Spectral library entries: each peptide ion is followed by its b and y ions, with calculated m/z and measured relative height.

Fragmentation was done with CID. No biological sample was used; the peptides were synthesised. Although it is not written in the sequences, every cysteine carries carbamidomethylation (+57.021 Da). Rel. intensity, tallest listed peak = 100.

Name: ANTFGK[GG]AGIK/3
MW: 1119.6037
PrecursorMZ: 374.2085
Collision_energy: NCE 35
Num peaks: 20
130.602 2 y2(2+)
147.113 6 y1
159.113 3 y3(2+)
186.087 20 b2
194.631 2 y4(2+)
260.197 3 y2
287.135 11 b3
315.700 8 y5(2+)
317.218 23 y3
344.211 37 y6(2+)
388.255 26 y4
402.704 5 b7(2+)
417.745 45 y7(2+)
431.214 6 b8(2+)
434.203 2 b4
468.269 100 y8(2+)
487.756 4 b9(2+)
491.225 2 b5
525.291 22 y9(2+)
687.415 6 y6

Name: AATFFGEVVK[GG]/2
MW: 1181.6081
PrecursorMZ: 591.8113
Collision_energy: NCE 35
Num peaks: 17
244.129 6 b3
261.156 100 y1
360.224 66 y2
391.198 6 b4
396.716 2 y6(2+)
459.293 20 y3
470.250 4 y7(2+)
520.774 35 y8(2+)
538.266 15 b5
556.293 8 y9(2+)
645.357 30 y5
724.330 13 b7
792.425 31 y6
823.398 40 b8
922.467 71 b9
939.493 12 y7
1040.541 8 y8

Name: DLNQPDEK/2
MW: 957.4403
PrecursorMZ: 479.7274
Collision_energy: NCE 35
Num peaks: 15
147.113 3 y1
229.118 8 b2
244.621 2 y4(2+)
276.155 5 y2
343.161 5 b3
365.672 10 y6(2+)
391.182 2 y3
422.214 5 y7(2+)
471.220 100 b4
488.235 20 y4
568.273 3 b5
616.294 7 y5
683.299 3 b6
730.337 24 y6
812.342 7 b7

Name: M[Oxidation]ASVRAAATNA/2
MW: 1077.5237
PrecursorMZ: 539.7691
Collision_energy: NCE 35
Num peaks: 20
204.098 11 y2
219.080 5 b2
305.146 13 y3
306.112 3 b3
376.183 22 y4
387.217 6 y8(2+)
405.180 2 b4
430.733 3 y9(2+)
438.224 10 b9(2+)
447.220 11 y5
495.245 100 b10(2+)
518.257 9 y6
561.281 6 b5
632.318 18 b6
674.358 6 y7
703.356 51 b7
773.426 5 y8
774.393 37 b8
860.458 10 y9
875.440 31 b9

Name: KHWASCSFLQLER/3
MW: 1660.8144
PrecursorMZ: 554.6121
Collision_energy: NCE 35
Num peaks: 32
175.119 4 y1
266.161 4 b2
273.156 3 y4(2+)
304.162 14 y2
305.658 4 b5(2+)
329.698 9 y5(2+)
385.674 8 b6(2+)
403.232 4 y6(2+)
417.246 37 y3
429.190 12 b7(2+)
446.748 7 y7(2+)
452.240 6 b3
502.724 42 b8(2+)
523.278 10 b4
526.763 14 y8(2+)
545.304 100 y4
559.266 4 b9(2+)
570.279 4 y9(2+)
605.798 5 y10(2+)
610.310 5 b5
623.295 43 b10(2+)
658.388 63 y5
679.837 25 b11(2+)
698.838 15 y11(2+)
744.359 13 b12(2+)
767.367 4 y12(2+)
770.340 4 b6
805.457 15 y6
857.372 6 b7
892.489 12 y7
1004.441 10 b8
1117.525 4 b9

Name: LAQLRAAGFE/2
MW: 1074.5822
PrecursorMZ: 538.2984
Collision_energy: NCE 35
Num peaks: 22
185.128 9 b2
295.129 18 y2
313.187 13 b3
327.208 4 b6(2+)
352.150 29 y3
382.208 2 y7(2+)
391.238 2 b8(2+)
423.187 15 y4
426.271 8 b4
446.238 42 y8(2+)
464.772 53 b9(2+)
481.756 38 y9(2+)
494.225 32 y5
582.372 22 b5
650.326 33 y6
653.409 19 b6
724.446 100 b7
763.410 32 y7
781.468 28 b8
891.468 24 y8
928.536 45 b9
962.505 5 y9

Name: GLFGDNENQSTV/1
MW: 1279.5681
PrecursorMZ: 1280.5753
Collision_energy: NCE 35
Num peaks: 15
434.225 4 y4
490.230 3 b5
548.267 7 y5
604.273 6 b6
677.310 12 y6
733.315 18 b7
791.353 15 y7
847.358 20 b8
906.380 6 y8
963.401 21 y9
975.417 74 b9
1062.449 47 b10
1110.470 100 y10
1163.496 58 b11
1223.554 1 y11

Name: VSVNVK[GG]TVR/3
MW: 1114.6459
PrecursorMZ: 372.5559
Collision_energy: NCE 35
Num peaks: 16
175.119 9 y1
187.108 15 b2
188.121 2 y3(2+)
274.187 8 y2
286.176 1 b3
309.190 29 y4(2+)
358.724 14 y5(2+)
400.219 10 b4
415.746 14 y6(2+)
465.280 79 y7(2+)
471.274 4 b8(2+)
499.287 16 b5
508.796 100 y8(2+)
617.373 8 y4
716.441 1 y5
830.484 1 y6

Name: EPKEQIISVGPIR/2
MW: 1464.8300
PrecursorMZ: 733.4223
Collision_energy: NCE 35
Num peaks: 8
442.277 14 y4
620.375 28 y11(2+)
628.378 14 y6
668.901 38 y12(2+)
725.383 100 b6
741.462 7 y7
982.604 7 y9
1111.647 3 y10

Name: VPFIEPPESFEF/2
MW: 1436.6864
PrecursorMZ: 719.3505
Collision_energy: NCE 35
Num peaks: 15
295.129 9 y2
442.197 6 y3
457.281 7 b4
529.229 10 y4
586.324 100 b5
683.376 1 b6
755.325 3 y6
780.429 1 b7
852.377 75 y7
909.472 25 b8
981.420 4 y8
996.504 28 b9
1094.504 1 y9
1143.572 40 b10
1272.615 33 b11

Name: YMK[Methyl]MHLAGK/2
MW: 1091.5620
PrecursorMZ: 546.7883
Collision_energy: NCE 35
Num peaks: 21
204.134 31 y2
275.171 44 y3
295.111 4 b2
328.681 1 y6(2+)
353.164 11 b5(2+)
388.255 27 y4
399.736 43 y7(2+)
409.706 41 b6(2+)
437.222 5 b3
445.225 51 b7(2+)
465.257 41 y8(2+)
473.736 54 b8(2+)
525.314 36 y5
568.262 18 b4
656.355 45 y6
705.321 50 b5
798.465 64 y7
818.405 72 b6
889.442 100 b7
929.506 3 y8
946.464 41 b8